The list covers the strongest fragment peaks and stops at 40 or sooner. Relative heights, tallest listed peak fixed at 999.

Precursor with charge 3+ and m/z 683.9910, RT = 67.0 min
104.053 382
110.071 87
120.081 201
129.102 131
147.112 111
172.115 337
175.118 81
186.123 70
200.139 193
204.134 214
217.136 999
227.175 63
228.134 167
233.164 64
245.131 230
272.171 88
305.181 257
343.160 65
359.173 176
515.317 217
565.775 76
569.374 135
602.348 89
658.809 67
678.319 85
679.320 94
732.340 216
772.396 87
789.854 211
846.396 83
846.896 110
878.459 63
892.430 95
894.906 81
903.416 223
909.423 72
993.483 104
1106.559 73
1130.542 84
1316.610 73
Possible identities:
* MLNIDFGEHDEFSPLTGK | 99%
Mods: none
Chemical formula: C91H136N22O30S
Error: -0.1 ppm
Explained intensity: 81%
Backbone bonds with an ion: 13 of 17
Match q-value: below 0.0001
Observed mass: 2048.951 Da
Fragment assignments: 147.112 -> y(1), 204.134 -> y(2), 305.181 -> y(3), 515.317 -> y(5), 602.348 -> y(6), 878.459 -> y(8), 993.483 -> y(9), 1130.542 -> y(10), 565.775 -> y(10)^2, 1316.610 -> y(12), 658.809 -> y(12)^2, 732.340 -> y(13)^2, 789.854 -> y(14)^2, 846.396 -> y(15)^2, 903.416 -> y(16)^2, 245.131 -> b(2), 359.173 -> b(3), 129.102 -> y(1)-H2O, 186.123 -> y(2)-H2O, 894.906 -> y(16)-NH3^2, 217.136 -> a(2), 678.319 -> parent-NH3^3, 200.139 -> internal LN-CO, 228.134 -> internal LN, 343.160 -> internal NID, 104.053 -> immonium M, 110.071 -> immonium H, 120.081 -> immonium F, 846.896 -> y(15)^2 iso1

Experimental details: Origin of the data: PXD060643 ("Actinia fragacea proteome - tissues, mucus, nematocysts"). This one is from Actinia fragacea. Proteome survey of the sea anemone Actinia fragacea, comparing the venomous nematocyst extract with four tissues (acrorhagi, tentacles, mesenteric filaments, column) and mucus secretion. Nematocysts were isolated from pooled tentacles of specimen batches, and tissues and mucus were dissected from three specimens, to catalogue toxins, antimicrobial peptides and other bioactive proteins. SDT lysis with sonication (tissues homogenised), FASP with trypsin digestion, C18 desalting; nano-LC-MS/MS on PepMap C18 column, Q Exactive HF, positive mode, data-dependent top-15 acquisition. Recorded for this sample: material: nematocysts; extract: SDT buffer protein extract, trypsin digest. Protease for the digest: trypsin. Source instrument: Q Exactive HF.